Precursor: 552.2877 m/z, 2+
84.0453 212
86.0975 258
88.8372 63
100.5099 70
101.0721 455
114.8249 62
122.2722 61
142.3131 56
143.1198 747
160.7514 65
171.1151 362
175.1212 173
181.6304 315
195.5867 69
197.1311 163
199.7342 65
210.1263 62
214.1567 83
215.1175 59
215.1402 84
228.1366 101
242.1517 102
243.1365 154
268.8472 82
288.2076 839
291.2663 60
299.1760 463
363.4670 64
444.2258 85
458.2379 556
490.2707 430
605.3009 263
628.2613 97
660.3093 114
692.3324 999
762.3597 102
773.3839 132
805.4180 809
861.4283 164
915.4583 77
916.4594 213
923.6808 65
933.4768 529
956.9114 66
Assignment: AVQLSDSDLR [firm]
Elemental formula: C45H78N14O18
Monoisotopic mass: 1102.5619 Da
Matched intensity: 76%
Cleavages seen: 7 of 9
Residues the ladder does not order: A1-V2, S7-D8
Annotation: {"immonium Q-NH3": 84.0453, "immonium L/I": 86.0975, "immonium Q": 101.0721, "a2": 143.1198, "b2": 171.1151, "y1": 175.1212, "internal QL-CO": 214.1567, "internal VQ": 228.1366, "internal QL": 242.1517, "y2": 288.2076, "b3": 299.1760, "y8-H2O++": 458.2379, "y4": 490.2707, "y5": 605.3009, "y6": 692.3324, "y7": 805.4180, "y8-H2O": 915.4583, "y8-NH3": 916.4594, "y8": 933.4768}

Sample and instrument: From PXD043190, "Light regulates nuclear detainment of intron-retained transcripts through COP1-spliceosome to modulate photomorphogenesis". The origin of the sample is Arabidopsis thaliana. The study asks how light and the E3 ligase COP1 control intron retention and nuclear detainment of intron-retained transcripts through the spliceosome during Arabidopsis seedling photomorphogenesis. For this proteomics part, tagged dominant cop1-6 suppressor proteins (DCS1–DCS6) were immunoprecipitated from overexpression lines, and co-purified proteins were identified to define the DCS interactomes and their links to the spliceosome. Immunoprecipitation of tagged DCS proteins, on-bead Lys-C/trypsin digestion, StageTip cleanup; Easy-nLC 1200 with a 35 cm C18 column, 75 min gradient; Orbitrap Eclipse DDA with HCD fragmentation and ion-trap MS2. Conditions of this sample: genotype: DCS1 overexpression (YFP tag); treatment: immunoprecipitation bait DCS1 (YFP tag). The protease here was trypsin. Fragmentation type: HCD.